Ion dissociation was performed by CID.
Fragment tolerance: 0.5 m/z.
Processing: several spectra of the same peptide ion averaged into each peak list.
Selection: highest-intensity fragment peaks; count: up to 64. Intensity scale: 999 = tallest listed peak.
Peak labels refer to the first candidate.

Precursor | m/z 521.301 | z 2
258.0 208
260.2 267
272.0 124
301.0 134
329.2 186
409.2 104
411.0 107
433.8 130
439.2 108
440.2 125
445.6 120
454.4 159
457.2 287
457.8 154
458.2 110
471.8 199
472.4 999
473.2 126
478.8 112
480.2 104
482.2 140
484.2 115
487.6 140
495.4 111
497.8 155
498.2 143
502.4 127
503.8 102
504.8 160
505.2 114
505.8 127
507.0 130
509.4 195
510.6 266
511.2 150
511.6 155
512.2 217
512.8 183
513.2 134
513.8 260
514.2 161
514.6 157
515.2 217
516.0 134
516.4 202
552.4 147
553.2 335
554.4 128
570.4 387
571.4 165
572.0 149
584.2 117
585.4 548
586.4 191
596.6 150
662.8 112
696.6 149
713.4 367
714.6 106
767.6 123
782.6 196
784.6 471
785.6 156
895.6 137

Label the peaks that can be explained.
y2 (260.2) | y4 (472.4) | y5 (585.4) | y6 (713.4) | y7 (784.6) | b3 (258.0) | b4 (329.2) | b5 (457.2) | b6 (570.4) | b9 (895.6) | b5-H2O (439.2) | b6-H2O (552.4) | y4 isotope (473.2) | b6 isotope (571.4) | y5 isotope (586.4) | y6 isotope (714.6) | y7 isotope (785.6)

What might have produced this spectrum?
SGLAQLPDLK - 99%

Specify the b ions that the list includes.
b3, b4, b5, b6 and b9.

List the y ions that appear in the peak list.
y2, y4, y5, y6 and y7.

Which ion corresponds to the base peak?
Ion: y4. m/z: 472.4. Corresponds to the last 4 residues (PDLK), charge 1+.